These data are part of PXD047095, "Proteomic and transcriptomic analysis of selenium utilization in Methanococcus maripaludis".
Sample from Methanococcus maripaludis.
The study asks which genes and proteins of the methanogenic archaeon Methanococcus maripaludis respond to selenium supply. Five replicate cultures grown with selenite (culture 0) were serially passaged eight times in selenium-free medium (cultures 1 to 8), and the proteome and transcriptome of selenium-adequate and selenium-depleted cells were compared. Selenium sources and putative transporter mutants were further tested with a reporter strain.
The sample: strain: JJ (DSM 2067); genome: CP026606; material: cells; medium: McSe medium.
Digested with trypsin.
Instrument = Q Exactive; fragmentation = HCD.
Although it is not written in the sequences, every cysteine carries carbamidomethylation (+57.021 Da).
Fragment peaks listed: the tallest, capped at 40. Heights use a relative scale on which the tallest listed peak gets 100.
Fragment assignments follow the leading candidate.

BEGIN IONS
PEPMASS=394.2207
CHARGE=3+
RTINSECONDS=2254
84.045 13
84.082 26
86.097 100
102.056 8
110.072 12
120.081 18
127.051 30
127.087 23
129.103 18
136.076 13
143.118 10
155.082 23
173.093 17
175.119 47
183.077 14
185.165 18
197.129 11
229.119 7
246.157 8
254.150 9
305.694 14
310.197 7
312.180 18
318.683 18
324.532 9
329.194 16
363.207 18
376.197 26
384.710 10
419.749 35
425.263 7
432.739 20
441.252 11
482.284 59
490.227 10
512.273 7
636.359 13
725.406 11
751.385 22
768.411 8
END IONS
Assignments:
  84.045 E-H2O immonium
  86.097 L/I immonium
  102.056 a1
  110.072 H immonium
  173.093 a2
  175.119 y1
  183.077 b2-H2O
  229.119 int(LD)
  312.180 y2
  318.683 y5-NH3²⁺
  376.197 y6-NH3²⁺
  384.710 y6²⁺
  425.263 y3
  432.739 y7-NH3²⁺
  441.252 y7²⁺
  482.284 y4
  636.359 y5-NH3
  751.385 y6-NH3
  768.411 y6
Interpretation: EAVLDK(+43.01)GLHR, likely